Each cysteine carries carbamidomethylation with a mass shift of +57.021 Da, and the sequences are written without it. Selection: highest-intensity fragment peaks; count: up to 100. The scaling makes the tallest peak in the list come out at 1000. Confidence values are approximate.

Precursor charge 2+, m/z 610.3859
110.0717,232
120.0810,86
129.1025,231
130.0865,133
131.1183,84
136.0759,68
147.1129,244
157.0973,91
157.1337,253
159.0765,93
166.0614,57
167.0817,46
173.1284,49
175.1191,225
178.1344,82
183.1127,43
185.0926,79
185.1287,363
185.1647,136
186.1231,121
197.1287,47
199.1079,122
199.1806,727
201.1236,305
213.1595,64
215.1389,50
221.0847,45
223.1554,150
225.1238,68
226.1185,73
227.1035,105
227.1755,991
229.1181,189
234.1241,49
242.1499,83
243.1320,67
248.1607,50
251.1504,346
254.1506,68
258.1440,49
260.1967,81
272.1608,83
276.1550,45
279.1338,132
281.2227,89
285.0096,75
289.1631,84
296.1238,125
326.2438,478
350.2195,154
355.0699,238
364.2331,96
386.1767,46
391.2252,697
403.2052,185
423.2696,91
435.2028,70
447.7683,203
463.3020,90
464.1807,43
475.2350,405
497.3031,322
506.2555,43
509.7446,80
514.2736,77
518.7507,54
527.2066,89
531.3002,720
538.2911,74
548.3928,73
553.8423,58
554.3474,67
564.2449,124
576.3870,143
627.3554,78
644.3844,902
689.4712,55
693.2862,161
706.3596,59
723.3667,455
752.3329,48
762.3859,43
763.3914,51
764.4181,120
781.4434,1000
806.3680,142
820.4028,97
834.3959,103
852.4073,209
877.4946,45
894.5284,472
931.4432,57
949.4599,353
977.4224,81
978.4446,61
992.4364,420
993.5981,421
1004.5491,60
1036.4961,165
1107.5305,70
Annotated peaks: y1 +R 175.1191; y2 +N 289.1631; y3 +N 403.2052; y4 +K 531.3002; y5 +L 644.3844; y6 +H 781.4434; y6^2 391.2252; y7 +I 894.5284; y7^2 447.7683; y8 +V 993.5981; y8^2 497.3031; y9^2 +I 553.8423; b2 +LI 227.1755; b3 +V 326.2438; b5 +IH 576.3870; b6 +L 689.4712; y3-17 386.1767; y4-17 514.2736; y5-17 627.3554; y6-17 764.4181; y7-17 877.4946; a2 199.1806; a5 548.3928; int IV-28 185.1647; int IV 213.1595; int IH-28 223.1554; int IH 251.1504; int VIH 350.2195; int IHL 364.2331; int IVIH 463.3020; H immonium 110.0717; y9^2 M+1 554.3474
Putative IDs:
1. LIVIHLKNNR - 0.99
PTMs: none; Calculated monoisotopic mass: 1218.7561 Da; Error: +1.0 ppm; Intensity explained: 54%; Bond coverage: 9 of 9; Species: Homo sapiens; Precursor neutral mass: 1218.757 Da

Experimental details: Species sampled: Homo sapiens. The protease used was trypsin. Fragmentation: HCD.